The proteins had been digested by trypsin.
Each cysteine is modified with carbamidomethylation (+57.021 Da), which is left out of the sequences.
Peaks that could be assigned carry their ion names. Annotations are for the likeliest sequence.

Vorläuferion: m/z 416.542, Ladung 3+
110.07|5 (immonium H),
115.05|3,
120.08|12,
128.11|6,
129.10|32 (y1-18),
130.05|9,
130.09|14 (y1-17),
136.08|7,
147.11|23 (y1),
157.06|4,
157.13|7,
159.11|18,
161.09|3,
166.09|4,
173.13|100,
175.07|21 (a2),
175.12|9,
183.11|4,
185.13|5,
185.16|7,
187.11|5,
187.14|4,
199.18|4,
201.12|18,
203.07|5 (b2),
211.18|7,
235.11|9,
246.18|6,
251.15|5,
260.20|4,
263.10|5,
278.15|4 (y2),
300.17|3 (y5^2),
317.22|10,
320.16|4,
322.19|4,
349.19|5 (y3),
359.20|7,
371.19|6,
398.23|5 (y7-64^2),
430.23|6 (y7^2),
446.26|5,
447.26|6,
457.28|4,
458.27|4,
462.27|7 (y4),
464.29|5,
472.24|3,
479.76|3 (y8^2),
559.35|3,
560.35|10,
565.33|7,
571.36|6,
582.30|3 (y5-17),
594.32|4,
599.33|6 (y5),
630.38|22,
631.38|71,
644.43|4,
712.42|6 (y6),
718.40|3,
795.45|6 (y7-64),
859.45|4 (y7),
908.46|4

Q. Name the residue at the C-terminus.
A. It is lysine (K).

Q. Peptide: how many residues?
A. Length: 11 residues.

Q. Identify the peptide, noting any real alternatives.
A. DSSVM[Oxidation]LHLAMK
How sure: 0.99
Other possibilities: -

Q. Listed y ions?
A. y1, y2, y3, y4, y5, y6, y7 and y8.